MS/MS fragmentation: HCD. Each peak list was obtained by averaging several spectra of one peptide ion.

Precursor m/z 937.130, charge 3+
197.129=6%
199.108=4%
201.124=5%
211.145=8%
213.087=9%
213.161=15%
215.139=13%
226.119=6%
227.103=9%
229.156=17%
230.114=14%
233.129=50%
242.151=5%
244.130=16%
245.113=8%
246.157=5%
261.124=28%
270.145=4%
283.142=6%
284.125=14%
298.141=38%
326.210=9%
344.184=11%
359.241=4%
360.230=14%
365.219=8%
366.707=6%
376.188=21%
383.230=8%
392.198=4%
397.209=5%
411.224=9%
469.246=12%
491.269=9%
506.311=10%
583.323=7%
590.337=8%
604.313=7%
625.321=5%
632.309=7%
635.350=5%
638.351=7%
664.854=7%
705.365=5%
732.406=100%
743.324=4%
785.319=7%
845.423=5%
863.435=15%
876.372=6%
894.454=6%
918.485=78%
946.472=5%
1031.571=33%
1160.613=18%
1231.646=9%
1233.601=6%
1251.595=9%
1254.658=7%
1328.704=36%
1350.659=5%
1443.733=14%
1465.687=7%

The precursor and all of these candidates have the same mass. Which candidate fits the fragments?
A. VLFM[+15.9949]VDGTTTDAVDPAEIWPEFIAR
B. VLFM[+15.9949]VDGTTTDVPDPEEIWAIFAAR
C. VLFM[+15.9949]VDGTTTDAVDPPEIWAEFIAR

Option A: VLFM[+15.9949]VDGTTTDAVDPAEIWPEFIAR.

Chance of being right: 0.99
Interpreted peaks: 199.108: internal PE-CO, 213.087: internal DP, 213.161: b2, 227.103: internal PE, 246.157: y2, 284.125: internal DPA, 298.141: internal PAE, 359.241: y3, 360.230: b3, 366.707: y6++, 411.224: internal PAEI, 506.311: y4, 635.350: y5, 664.854: y11++, 732.406: y6, 918.485: y7, 1031.571: y8, 1160.613: y9, 1231.646: y10, 1328.704: y11, 1443.733: y12